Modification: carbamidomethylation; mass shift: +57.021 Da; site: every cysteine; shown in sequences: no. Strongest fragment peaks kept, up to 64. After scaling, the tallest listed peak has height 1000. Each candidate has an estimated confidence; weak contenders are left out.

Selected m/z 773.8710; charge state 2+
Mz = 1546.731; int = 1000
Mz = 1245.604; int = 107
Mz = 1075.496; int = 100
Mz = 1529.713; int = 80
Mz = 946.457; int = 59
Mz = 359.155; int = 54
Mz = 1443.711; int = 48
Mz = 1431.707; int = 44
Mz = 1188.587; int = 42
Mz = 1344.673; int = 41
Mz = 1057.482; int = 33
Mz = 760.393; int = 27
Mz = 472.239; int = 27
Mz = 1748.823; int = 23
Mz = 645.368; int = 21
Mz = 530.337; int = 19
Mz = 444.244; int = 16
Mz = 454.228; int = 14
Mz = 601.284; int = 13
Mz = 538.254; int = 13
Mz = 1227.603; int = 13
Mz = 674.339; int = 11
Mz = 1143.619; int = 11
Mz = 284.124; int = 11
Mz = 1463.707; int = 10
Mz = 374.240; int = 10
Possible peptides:
1) DSVGIEADDDRLNK (0.99)
Modified residues: none
Molecular formula: C62H103N19O27
Calculated monoisotopic mass: 1545.7271 Da
Precursor error: +0.2 ppm
Bond coverage: 10 of 13
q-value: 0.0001
Protein: Large ribosomal subunit protein P2 (Rplp2, P99027)
Taxon: Mus musculus
Precursor neutral mass: 1545.727 Da
Order not fixed by the main ion series: A7-D8, L12-K14
Explained peaks: 374.240: y3 | 530.337: y4 | 645.368: y5 | 760.393: y6 | 946.457: y8 | 1075.496: y9 | 538.254: y9^2+ | 1188.587: y10 | 1245.604: y11 | 1344.673: y12 | 1431.707: y13 | 359.155: b4 | 472.239: b5 | 601.284: b6 | 1057.482: y9-18 | 1227.603: y11-18 | 284.124: b3-18 | 454.228: b5-18 | 444.244: a5 | 1546.731: prec

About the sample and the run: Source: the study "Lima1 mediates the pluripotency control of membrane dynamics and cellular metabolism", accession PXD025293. The sample under study is from Mus musculus. Enzymatic digestion was performed using trypsin. Instrument of acquisition: timsTOF Pro. Multiply charged fragments may be listed at their singly charged m/z, since the data were charge-deconvoluted.